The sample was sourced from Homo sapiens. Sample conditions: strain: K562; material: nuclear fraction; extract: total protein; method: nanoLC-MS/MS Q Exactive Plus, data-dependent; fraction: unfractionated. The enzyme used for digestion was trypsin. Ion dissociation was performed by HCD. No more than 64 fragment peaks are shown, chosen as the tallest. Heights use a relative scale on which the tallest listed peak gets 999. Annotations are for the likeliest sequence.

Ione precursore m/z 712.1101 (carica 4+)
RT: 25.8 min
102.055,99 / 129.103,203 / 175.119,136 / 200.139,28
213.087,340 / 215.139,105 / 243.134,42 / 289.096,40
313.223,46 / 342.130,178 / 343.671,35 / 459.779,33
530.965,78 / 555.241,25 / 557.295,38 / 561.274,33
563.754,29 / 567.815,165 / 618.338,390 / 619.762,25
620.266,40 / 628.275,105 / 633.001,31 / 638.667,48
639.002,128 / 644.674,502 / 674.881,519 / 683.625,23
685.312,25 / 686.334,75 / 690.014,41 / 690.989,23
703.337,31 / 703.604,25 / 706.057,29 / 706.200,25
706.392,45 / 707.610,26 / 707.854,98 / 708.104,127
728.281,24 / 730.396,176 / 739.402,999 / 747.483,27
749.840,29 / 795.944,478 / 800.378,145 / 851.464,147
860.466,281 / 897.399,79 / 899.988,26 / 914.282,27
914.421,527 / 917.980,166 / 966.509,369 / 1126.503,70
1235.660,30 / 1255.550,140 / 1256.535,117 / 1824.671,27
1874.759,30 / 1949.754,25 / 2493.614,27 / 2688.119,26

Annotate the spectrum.
175.119 [y1]; 747.483 [y6]; 459.779 [y8^2]; 567.815 [y10^2]; 1235.660 [y11]; 618.338 [y11^2]; 674.881 [y12^2]; 739.402 [y13^2]; 795.944 [y14^2]; 530.965 [y14^3]; 860.466 [y15^2]; 917.980 [y16^2]; 966.509 [y17^2]; 644.674 [y17^3]; 200.139 [b2]; 313.223 [b3]; 557.295 [b5]; 686.334 [b6]; 343.671 [b6^2]; 800.378 [b8]; 914.421 [b9]; 1126.503 [b11]; 563.754 [b11^2]; 1255.550 [b12]; 628.275 [b12^2]; 730.396 [y13-H2O^2]; 851.464 [y15-H2O^2]; 897.399 [b9-NH3]; 555.241 [b11-NH3^2]; 619.762 [b12-NH3^2]; 707.610 [precursor-H2O^4]; 707.854 [precursor-NH3^4]; 213.087 [internal PD]; 215.139 [internal IT]; 243.134 [internal IE]; 342.130 [internal PDE]; 102.055 [immonium E]; 708.104 [precursor-NH3^4 iso1]

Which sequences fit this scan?
KAIEDEGGNPDEIEITSEGNKKTSKR (high)

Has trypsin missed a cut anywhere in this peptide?
4 missed, following K1, K21, K22 and K25.

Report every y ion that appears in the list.
y1, y6, y8, y10, y11, y12, y13, y14, y15, y16 and y17.